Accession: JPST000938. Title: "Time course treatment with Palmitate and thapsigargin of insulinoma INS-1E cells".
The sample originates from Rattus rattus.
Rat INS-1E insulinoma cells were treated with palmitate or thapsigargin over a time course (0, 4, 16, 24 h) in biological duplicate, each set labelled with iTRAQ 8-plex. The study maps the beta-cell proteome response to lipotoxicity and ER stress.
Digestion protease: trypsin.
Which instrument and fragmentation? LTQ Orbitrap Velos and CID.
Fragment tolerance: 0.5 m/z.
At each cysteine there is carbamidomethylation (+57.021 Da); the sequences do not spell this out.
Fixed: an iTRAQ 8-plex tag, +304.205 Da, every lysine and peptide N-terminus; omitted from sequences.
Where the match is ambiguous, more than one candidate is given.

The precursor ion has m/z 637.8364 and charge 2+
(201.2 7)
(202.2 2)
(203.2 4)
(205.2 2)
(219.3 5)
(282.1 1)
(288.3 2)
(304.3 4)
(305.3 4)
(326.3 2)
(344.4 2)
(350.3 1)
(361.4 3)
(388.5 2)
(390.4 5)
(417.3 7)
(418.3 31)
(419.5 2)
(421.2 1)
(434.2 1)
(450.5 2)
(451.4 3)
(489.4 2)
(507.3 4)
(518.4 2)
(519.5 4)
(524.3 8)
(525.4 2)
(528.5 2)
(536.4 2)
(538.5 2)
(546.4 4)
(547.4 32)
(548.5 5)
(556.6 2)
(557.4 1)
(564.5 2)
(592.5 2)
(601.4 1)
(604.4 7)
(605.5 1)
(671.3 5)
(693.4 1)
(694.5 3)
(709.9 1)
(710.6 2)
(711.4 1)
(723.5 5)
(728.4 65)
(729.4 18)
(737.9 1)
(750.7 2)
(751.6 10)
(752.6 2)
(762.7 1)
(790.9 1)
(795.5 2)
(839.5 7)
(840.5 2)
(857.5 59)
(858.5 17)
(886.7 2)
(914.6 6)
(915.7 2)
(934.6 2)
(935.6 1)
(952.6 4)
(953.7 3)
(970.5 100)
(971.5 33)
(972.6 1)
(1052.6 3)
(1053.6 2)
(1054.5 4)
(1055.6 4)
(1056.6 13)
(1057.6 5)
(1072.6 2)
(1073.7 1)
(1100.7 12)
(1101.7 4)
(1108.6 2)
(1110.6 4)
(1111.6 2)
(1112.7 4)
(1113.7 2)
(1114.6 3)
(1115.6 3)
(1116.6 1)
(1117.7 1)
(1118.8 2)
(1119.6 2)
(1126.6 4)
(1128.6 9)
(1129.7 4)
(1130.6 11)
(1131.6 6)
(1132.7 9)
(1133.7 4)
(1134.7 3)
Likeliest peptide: LEGFYGER - 99%
Modifications: only the fixed ones | Calculated mass: 1273.6610 Da | Matched intensity: 47% | Measured neutral mass: 1273.658 Da | Order not fixed by the main ion series: none
Annotation: 304.3 is y2; 361.4 is y3; 524.3 is y4; 671.3 is y5; 728.4 is y6; 857.5 is y7; 418.3 is b1; 547.4 is b2; 604.4 is b3; 751.6 is b4; 914.6 is b5; 1100.7 is b7; 507.3 is y4-NH3; 839.5 is y7-H2O; 390.4 is a1; 723.5 is a4; 1072.6 is a7; 419.5 is b1 13C; 525.4 is y4 13C; 548.5 is b2 13C; 605.5 is b3 13C; 729.4 is y6 13C; 752.6 is b4 13C; 858.5 is y7 13C; 915.7 is b5 13C; 1101.7 is b7 13C